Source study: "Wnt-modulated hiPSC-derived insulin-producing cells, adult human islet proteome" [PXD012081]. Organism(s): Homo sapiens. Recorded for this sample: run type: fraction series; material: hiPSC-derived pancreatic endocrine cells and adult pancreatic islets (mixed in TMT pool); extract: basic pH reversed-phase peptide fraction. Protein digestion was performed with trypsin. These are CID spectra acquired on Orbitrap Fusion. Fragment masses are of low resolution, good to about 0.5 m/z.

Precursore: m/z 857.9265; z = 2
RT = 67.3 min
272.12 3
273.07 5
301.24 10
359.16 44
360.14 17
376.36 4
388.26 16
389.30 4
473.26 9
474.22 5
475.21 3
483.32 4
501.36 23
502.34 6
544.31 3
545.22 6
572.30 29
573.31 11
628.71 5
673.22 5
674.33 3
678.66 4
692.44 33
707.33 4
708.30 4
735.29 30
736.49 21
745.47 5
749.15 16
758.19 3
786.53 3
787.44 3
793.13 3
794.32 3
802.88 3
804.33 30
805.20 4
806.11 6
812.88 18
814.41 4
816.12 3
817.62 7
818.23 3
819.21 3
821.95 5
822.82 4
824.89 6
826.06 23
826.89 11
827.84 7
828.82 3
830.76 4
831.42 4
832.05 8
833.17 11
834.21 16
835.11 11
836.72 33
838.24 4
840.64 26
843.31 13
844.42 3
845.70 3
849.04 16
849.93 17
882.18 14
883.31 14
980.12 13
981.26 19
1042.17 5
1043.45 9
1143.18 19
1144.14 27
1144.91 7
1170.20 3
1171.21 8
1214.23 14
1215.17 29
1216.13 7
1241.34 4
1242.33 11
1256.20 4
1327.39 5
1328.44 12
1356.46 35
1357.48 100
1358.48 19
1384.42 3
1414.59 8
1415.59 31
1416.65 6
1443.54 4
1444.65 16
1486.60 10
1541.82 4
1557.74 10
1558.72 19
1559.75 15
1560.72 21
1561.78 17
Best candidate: (+229.16)-ASLAYFC(+57.02)QADSPR
Reliability: 99%
Precursor mass error: +2.2 ppm; Explained intensity: 25%; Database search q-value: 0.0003; Protein: Thioredoxin domain-containing protein 16 (TXNDC16, Q9P2K2); Location: 45-57; Organism: Homo sapiens; Precursor neutral mass: 1713.838 Da; Order not fixed by the main ion series: A9-D10, P12-R13
Ions assigned:
m/z 272.12: y2
m/z 273.07: a1
m/z 301.24: b1
m/z 359.16: y3
m/z 388.26: b2
m/z 389.30: b2 M+1
m/z 473.26: a3
m/z 483.32: b3-H2O
m/z 501.36: b3
m/z 502.34: b3 M+1
m/z 544.31: a4
m/z 545.22: y5
m/z 572.30: b4
m/z 573.31: b4 M+1
m/z 673.22: y6
m/z 707.33: a5
m/z 735.29: b5
m/z 833.17: y7
m/z 849.04: p-H2O++
m/z 1214.23: y10
m/z 1356.46: b10
m/z 1414.59: y12
m/z 1443.54: b11